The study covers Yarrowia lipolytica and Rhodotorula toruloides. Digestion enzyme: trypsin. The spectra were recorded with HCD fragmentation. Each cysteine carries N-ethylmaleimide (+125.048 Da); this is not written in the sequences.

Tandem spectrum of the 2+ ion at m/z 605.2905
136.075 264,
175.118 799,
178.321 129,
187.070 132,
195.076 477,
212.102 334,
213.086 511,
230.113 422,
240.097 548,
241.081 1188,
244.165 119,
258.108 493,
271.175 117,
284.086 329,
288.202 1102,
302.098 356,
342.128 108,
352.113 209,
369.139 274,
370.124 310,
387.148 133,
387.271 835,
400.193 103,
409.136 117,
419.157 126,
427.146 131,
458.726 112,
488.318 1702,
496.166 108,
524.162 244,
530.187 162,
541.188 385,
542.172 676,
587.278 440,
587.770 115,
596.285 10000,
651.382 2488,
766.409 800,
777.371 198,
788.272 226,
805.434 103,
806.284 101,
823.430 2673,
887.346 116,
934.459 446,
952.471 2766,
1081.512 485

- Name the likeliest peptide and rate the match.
  1. QEEGDYTVLR	high, 99%

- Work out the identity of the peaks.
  [(136.075, "Imm-Y"), (175.118, "y1"), (187.070, "EG internal"), (230.113, "a2"), (240.097, "b2-18"), (241.081, "b2-17"), (258.108, "b2"), (271.175, "y2-17"), (284.086, "EGD-18 internal"), (288.202, "y2"), (302.098, "EGD internal"), (369.139, "b3-18"), (370.124, "b3-17"), (387.148, "b3"), (387.271, "y3"), (427.146, "b4-17"), (488.318, "y4"), (541.188, "b5-18"), (542.172, "b5-17"), (596.285, "prec-18^2+"), (651.382, "y5"), (766.409, "y6"), (806.284, "b7-17"), (823.430, "y7"), (934.459, "y8-18"), (952.471, "y8"), (1081.512, "y9")]